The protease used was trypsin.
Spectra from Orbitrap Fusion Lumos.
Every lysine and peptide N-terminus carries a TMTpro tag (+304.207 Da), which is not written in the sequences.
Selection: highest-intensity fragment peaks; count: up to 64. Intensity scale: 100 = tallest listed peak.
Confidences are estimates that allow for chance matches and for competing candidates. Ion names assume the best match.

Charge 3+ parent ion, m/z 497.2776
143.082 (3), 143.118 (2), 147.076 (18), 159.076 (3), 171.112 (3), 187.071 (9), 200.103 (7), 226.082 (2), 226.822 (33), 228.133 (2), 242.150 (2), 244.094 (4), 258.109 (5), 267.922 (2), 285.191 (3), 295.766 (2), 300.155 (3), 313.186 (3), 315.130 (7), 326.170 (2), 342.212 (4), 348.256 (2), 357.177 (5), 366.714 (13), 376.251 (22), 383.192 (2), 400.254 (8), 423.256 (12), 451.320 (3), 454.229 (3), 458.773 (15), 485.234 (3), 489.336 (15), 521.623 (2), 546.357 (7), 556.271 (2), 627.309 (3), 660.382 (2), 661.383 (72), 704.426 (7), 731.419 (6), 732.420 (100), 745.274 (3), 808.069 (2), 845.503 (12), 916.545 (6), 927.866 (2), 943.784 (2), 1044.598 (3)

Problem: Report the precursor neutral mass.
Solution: By the relation M = (m/z − 1.00728) × 3, M is 1488.811 Da.

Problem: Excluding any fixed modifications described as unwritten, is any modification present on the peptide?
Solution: No reportable modification.

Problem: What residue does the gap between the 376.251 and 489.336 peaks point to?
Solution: Taking the difference yields 113.085, in agreement with leucine or isoleucine (L/I), residue mass 113.084.

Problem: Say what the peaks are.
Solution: [(143.08, "internal AA"), (143.12, "internal IG-CO"), (147.08, "y(2)"), (159.08, "internal DA-CO"), (171.11, "internal IG"), (187.07, "internal DA"), (200.10, "internal AAG"), (228.13, "internal GLG"), (242.15, "internal AGL"), (244.09, "internal GDA"), (258.11, "y(3)-H2O"), (300.16, "internal DAI"), (313.19, "internal IAAG"), (315.13, "y(4)-H2O"), (348.26, "a(1)"), (357.18, "internal IGDA"), (376.25, "b(1)"), (485.23, "y(6)-H2O"), (489.34, "b(2)"), (546.36, "b(3)"), (556.27, "y(7)-H2O"), (627.31, "y(8)-H2O"), (661.38, "b(4)"), (704.43, "a(5)"), (732.42, "b(5)"), (845.50, "b(6)"), (916.55, "b(7)"), (1044.60, "b(9)")]

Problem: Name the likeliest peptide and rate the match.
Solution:
#1 AIGDAIAAGLGEGA: 99%

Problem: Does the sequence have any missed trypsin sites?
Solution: Missed cleavages: none.

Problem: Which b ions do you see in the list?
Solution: b1, b2, b3, b4, b5, b6, b7 and b9.

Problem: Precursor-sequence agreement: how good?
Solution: That is an error of +0.1 ppm, since the calculated m/z is 497.2776.